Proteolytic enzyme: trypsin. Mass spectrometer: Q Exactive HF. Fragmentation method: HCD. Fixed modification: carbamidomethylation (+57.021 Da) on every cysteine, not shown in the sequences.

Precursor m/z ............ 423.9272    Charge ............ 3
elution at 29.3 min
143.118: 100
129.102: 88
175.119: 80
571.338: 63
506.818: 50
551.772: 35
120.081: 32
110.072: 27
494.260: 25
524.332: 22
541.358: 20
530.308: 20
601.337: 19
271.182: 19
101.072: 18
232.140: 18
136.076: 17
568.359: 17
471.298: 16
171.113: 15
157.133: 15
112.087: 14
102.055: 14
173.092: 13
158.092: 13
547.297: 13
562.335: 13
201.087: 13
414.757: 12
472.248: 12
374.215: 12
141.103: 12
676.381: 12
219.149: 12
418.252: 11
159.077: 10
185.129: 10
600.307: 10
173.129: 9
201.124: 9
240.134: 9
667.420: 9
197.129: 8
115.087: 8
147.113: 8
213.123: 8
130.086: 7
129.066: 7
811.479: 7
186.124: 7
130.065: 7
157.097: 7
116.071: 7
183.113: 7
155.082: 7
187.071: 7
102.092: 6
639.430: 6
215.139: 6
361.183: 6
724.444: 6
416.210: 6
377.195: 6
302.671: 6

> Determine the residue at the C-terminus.
Arginine [R].

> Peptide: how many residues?
11 residues in total.

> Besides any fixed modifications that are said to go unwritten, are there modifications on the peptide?
No, none.

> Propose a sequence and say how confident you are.
KEALSSIPLRR, confident

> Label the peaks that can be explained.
[(175.12, "y1"), (541.36, "y4"), (271.18, "y4 2+"), (414.76, "y7 2+"), (471.30, "y8 2+"), (506.82, "y9 2+"), (571.34, "y10 2+"), (158.09, "y1-NH3"), (524.33, "y4-NH3"), (724.44, "y6-NH3"), (811.48, "y7-NH3"), (562.34, "y10-H2O 2+"), (240.13, "b2-H2O"), (213.12, "b4-NH3 2+"), (418.25, "precursor-NH3 3+"), (102.06, "Imm-E"), (112.09, "Imm-R-NH3")]

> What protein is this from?
3-oxoacyl-[acyl-carrier-protein] reductase (fabG, A0ABY6ICU8), residues 203 to 213.

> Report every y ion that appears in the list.
y1, y4, y7, y8, y9 and y10.

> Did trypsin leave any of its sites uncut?
The count is 2, after K1 and R10.

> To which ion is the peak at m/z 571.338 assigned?
m/z 571.338: y10 2+, the last 10 residues (EALSSIPLRR), charge 2+.